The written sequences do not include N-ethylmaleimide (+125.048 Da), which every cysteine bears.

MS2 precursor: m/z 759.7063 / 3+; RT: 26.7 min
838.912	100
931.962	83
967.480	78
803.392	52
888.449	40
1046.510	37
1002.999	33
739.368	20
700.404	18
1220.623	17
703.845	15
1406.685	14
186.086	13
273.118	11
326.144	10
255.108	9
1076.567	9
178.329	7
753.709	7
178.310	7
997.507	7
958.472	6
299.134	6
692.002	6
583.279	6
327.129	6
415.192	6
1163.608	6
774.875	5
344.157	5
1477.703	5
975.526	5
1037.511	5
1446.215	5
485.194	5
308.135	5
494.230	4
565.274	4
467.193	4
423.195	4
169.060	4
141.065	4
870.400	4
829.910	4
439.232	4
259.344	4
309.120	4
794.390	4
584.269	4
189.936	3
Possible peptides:
  ANSAASVAGAAGEGSTSSTPTAAGRK: very high, 99%
Modifications: none; Precursor mass error: -1.0 ppm; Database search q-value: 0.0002; Precursor neutral mass: 2276.097 Da; Residues the ladder does not order: A1-N2, G12-E13, S17-T19, P20-K26
Peak identities:
ion	m/z
b2-NH3	169.060
b2	186.086
b3-H2O	255.108
b3	273.118
b4-H2O	326.144
b4-NH3	327.129
b4	344.157
b5	415.192
b6-NH3	485.194
b7-H2O	583.279
b7-NH3	584.269
y7	700.404
y15²⁺	703.845
y16²⁺	739.368
p-H2O³⁺	753.709
y17²⁺	774.875
y18-H2O²⁺	794.390
y18²⁺	803.392
y19-H2O²⁺	829.910
y19²⁺	838.912
y20²⁺	888.449
y21²⁺	931.962
y22-H2O²⁺	958.472
y22²⁺	967.480
y10	975.526
y23²⁺	1002.999
y24-H2O²⁺	1037.511
y24²⁺	1046.510
y11	1076.567
y12	1163.608
y13	1220.623
y15	1406.685
y16	1477.703

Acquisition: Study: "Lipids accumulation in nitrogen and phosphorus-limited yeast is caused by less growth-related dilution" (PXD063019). The study covers Yarrowia lipolytica and Rhodotorula toruloides. Proteins were proteolysed with trypsin. Ion dissociation was performed by HCD.